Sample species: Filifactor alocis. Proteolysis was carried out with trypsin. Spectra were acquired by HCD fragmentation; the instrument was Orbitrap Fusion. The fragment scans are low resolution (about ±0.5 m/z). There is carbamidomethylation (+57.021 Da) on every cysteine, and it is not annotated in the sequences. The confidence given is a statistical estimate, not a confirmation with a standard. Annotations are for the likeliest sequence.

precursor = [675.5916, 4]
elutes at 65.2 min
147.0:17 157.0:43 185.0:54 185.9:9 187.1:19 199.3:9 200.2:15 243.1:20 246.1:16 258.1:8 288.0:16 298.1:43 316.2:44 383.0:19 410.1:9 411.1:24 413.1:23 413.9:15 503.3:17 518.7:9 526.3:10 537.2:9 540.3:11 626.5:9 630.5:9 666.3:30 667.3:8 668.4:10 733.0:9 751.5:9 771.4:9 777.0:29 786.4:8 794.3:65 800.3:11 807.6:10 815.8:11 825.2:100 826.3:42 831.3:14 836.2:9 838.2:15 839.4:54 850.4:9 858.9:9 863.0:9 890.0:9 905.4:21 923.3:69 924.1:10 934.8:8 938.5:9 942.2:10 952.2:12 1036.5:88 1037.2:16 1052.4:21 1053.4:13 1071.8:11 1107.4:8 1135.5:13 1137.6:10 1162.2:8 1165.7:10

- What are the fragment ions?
  a2 or y1-H2O 157.0, b2 185.0, y2 246.1, b5-H2O 410.1, y7++ 413.1, y11++ 626.5, b16-H2O++ 751.5, y7 825.2, y7 13C 826.3, y15++ 839.4, y8 938.5, y9 1052.4, y9 13C 1053.4, y20++ 1071.8

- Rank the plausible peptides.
  IAADGEGASHLVVVEAQNLPTEHDAR, probability 0.99

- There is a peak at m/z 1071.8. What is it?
  m/z 1071.8 is labelled y20++, which refers to the last 20 residues (GASHLVVVEAQNLPTEHDAR), charge 2+.

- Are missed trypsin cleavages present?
  None were missed.